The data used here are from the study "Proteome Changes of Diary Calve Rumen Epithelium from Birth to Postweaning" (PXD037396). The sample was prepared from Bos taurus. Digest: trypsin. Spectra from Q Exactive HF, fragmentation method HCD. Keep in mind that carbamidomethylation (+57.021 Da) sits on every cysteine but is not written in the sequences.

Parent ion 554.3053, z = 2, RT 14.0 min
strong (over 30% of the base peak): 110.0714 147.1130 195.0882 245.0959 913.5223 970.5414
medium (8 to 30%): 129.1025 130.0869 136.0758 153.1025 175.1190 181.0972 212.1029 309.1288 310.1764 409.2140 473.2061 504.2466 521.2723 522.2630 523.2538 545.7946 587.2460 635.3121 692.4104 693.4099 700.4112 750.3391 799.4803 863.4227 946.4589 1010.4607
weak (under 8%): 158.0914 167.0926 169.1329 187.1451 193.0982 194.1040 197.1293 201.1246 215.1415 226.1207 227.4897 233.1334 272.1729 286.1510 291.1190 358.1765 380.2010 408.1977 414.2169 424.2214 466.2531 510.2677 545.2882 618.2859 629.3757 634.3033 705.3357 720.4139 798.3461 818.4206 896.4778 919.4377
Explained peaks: 175.1190 [y1 +R], 629.3757 [y5], 700.4112 [y6 +A], 799.4803 [y7 +V], 913.5223 [y8 +N], 970.5414 [y9 +G], 195.0882 [b2 +HG], 309.1288 [b3 +N], 408.1977 [b4 +V], 158.0914 [y1-NH3], 286.1510 [y2-NH3], 291.1190 [b3-H2O], 167.0926 [a2], 545.7946 [precursor-NH3 2+], 110.0714 [Imm-H]
Proposed peptide: HGNVANLVQR
Match confidence: almost certain
Mass error: +1.4 ppm
Matched intensity: 39%
Source protein: CD2 associated protein (CD2AP, A0A3Q1ME19)
Position in protein: 204-213
Taxon: Bos taurus